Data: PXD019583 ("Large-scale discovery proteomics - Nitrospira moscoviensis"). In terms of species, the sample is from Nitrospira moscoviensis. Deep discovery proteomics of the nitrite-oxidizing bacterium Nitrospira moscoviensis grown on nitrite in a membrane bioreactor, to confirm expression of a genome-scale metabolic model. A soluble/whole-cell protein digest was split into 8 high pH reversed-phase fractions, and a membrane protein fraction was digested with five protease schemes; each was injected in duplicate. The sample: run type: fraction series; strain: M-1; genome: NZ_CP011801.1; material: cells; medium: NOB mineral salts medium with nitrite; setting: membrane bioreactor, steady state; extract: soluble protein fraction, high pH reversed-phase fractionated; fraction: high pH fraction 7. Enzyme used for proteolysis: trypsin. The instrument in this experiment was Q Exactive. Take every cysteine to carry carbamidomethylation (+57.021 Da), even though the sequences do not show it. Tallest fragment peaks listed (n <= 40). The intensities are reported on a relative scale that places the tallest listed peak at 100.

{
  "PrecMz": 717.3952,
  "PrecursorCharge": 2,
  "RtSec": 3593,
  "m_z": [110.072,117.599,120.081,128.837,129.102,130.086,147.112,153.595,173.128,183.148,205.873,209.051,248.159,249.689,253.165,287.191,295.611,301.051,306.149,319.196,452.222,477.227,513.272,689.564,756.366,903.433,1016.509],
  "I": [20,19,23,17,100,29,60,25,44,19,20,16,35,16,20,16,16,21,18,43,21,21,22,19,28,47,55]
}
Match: LRQDGWFLVATK
Probability correct: 0.99
Not ruled out: none
Mods: none
Theoretical neutral mass: 1432.7827 Da
Protein match: Putative periplasmic or secreted lipoprotein (NITMOv2_4353, A0A0K2GIN3)
Protein's organism: Nitrospira moscoviensis
Order taken from the database: L1-D4, G5-W6
Peak assignments: immonium F at 120.081, y1-H2O at 129.102, y1-NH3 at 130.086, y1 at 147.112, y2 at 248.159, b2-NH3 at 253.165, y3 at 319.196, b7^2+ at 452.222, b4 at 513.272, b6 at 756.366, b7 at 903.433, b8 at 1016.509